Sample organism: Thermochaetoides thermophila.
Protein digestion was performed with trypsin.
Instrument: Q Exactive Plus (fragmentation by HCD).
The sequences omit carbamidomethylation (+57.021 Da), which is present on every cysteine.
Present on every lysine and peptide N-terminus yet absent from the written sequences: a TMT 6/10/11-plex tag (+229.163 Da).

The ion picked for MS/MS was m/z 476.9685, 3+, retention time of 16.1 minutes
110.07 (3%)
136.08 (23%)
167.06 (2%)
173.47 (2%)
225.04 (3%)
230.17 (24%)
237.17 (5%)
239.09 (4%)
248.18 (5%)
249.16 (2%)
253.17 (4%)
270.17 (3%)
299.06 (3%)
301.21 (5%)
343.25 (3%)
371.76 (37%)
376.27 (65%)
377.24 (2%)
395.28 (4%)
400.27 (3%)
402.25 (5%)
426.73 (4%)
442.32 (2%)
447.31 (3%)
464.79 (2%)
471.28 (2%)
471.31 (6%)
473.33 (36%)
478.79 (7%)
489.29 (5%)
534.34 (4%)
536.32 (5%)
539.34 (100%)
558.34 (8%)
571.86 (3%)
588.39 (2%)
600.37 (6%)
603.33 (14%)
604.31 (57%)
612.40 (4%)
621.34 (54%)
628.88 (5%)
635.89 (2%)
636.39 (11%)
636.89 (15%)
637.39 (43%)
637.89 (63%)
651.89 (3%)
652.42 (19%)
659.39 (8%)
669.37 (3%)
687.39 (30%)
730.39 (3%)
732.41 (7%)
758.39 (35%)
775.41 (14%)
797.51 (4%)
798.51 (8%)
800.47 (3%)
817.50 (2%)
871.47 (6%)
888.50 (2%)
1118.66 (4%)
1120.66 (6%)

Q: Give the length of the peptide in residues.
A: It has 9 residues.

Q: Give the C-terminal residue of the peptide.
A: Lysine, i.e. K.

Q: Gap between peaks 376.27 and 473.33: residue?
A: With a residue mass of 97.05, proline (P) matches the gap of 97.06.

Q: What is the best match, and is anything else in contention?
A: {"GLASELRPK": "99%"}

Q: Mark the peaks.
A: 376.27 [y1], 371.76 [y4(2+)], 473.33 [y2], 687.39 [b5], 230.17 [intact tag], 659.39 [a5], 558.34 [b4], 478.79 [b7(2+)], 471.31 [b3], 237.17 [y2(2+)], 612.40 [y3-NH3], 400.27 [b2], 800.47 [b6], 669.37 [b5-H2O], 571.86 [y8(2+)]

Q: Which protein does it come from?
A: Acetyltransferase-like protein (CTHT_0064420, G0SEN9, Chaetomium thermophilum), residues 294 to 302.

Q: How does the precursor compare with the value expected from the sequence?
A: Against the calculated m/z of 476.9695, the error is -2.0 ppm.

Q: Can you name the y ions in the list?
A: y1, y2, y4 and y8.

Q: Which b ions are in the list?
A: b2, b3, b4, b5, b6 and b7.